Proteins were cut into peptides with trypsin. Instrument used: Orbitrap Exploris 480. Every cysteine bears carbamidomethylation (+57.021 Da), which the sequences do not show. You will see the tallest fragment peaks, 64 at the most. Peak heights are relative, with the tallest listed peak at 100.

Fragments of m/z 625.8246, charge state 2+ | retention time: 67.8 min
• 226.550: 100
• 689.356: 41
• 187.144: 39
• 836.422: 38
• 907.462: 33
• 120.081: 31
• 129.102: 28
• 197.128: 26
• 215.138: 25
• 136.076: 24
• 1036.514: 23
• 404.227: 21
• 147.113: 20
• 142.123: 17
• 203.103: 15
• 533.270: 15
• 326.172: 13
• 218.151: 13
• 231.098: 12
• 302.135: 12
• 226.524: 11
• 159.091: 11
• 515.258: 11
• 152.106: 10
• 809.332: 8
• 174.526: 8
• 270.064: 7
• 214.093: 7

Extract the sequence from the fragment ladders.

Since the precursor at m/z 625.8246 has charge 2+, its neutral mass is 1249.635 Da.

The y series goes from the C-terminus, and its starting value is water plus a proton (19.018):
y1 147.113: +128.095 = K
y2 218.151: +71.038 = A
y3 404.227: +186.076 = W
y4 533.270: +129.043 = E
y? 689.356: +156.086 = a gap, perhaps R, or G + V
y? 836.422: +147.066 = F
y? 907.462: +71.040 = A
y? 1036.514: +129.052 = E
Subtract the last y ion from the whole peptide (MH+): 214.13 = a gap, perhaps L/I + T

From these steps alone: <gap 214.13>EAF<gap 156.086>EWAK.

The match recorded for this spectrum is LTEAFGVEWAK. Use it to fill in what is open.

214.13: LT, 214.132 by calculation
156.086: GV, 156.090 by calculation
The whole peptide comes to 1249.634 Da, against 1249.635 measured.

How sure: confident, 99%
Peaks accounted for:
120.081: imm. F
129.102: y1-H2O
147.113: y1
159.091: imm. W
187.144: a2
197.128: b2-H2O
203.103: int(TE-CO)
215.138: b2
218.151: y2
231.098: int(TE)
302.135: int(TEA)
326.172: b3-H2O
404.227: y3
515.258: y4-H2O
533.270: y4
689.356: y6
836.422: y7
907.462: y8
1036.514: y9